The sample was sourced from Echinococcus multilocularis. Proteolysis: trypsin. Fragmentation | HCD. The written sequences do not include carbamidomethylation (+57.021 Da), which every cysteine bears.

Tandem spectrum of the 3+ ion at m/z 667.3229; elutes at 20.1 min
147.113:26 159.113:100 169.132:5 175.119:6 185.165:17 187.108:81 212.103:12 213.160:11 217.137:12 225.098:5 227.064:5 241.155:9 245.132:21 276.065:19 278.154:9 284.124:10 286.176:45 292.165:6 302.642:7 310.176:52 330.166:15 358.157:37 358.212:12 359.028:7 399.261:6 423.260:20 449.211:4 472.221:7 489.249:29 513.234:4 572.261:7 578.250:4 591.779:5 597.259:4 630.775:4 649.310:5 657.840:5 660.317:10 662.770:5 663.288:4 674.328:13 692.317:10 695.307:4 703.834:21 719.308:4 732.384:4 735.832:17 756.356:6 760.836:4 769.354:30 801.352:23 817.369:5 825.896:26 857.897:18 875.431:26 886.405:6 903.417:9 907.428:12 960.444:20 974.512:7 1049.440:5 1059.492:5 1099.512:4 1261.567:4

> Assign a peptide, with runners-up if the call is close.
SVVLMSHM[+15.9949]GRPDGQPNMK [99%]

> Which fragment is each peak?
147.113,y1
278.154,y2
489.249,y4
674.328,y6
886.405,y8
735.832,y13²⁺
801.352,y14²⁺
857.897,y15²⁺
572.261,y15³⁺
907.428,y16²⁺
187.108,b2
286.176,b3
399.261,b4
756.356,b14²⁺
472.221,y4-NH3
703.834,y13-CH4SO²⁺
769.354,y14-CH4SO²⁺
825.896,y15-CH4SO²⁺
875.431,y16-CH4SO²⁺
159.113,a2
185.165,internal VL-CO
212.103,internal PN
213.160,internal VL
217.137,internal LM-CO
225.098,internal SH
245.132,internal LM